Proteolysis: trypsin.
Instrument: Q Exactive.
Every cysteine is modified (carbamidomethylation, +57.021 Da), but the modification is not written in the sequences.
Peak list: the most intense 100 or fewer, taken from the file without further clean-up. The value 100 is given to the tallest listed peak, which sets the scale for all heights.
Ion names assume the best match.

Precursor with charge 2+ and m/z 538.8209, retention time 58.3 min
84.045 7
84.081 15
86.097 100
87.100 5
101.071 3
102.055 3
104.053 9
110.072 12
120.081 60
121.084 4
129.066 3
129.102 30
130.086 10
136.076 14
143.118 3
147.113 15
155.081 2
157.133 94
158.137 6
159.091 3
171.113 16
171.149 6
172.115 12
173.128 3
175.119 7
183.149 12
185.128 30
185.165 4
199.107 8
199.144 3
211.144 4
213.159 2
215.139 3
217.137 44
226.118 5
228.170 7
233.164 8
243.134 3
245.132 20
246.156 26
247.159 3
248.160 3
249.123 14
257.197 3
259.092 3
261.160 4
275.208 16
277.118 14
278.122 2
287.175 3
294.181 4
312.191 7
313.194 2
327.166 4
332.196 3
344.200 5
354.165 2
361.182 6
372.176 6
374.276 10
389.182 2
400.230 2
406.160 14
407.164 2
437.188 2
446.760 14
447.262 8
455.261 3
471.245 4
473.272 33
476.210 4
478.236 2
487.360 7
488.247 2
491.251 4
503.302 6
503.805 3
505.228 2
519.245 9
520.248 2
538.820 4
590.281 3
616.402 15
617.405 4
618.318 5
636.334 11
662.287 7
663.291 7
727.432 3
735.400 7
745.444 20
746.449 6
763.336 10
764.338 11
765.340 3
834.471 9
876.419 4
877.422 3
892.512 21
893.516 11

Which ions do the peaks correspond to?
y1 +K 147.113 | y2 +K 275.208 | y3 +V 374.276 | y4 +I 487.360 | y5 +E 616.402 | y6 +E 745.444 | y7 +F 892.512 | y7++ 446.760 | y8++ +L 503.302 | b2 +AL 185.128 | b3 +F 332.196 | b5 +EE 590.281 | y1-H2O 129.102 | y1-NH3 130.086 | y2-H2O 257.197 | y6-H2O 727.432 | a2 157.133 | precursor++ 538.820 | int(IV-CO) 185.165 | int(IV) 213.159 | int(EI-CO) 215.139 | int(VK) 228.170 | int(LF-CO) 233.164 | int(EI) 243.134 | int(FE-CO) 249.123 | int(EE) 259.092 | int(LF) 261.160 | int(FE) 277.118 | int(EEI-H2O) 354.165 | int(EEI) 372.176 | int(FEE) 406.160 | int(EEIV) 471.245 | int(LFEE) 519.245 | immonium E-H2O 84.045 | immonium K-NH3 84.081 | immonium L/I 86.097 | immonium E 102.055 | immonium F 120.081 | immonium L/I iso1 87.100 | immonium F iso1 121.084 | a2 iso1 158.137 | int(FE) iso1 278.122 | int(FEE) iso1 407.164 | y7++ iso1 447.262 | y8++ iso1 503.805 | int(LFEE) iso1 520.248 | y5 iso1 617.405 | y6 iso1 746.449 | y7 iso1 893.516

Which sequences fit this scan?
- ALFEEIVKK: confident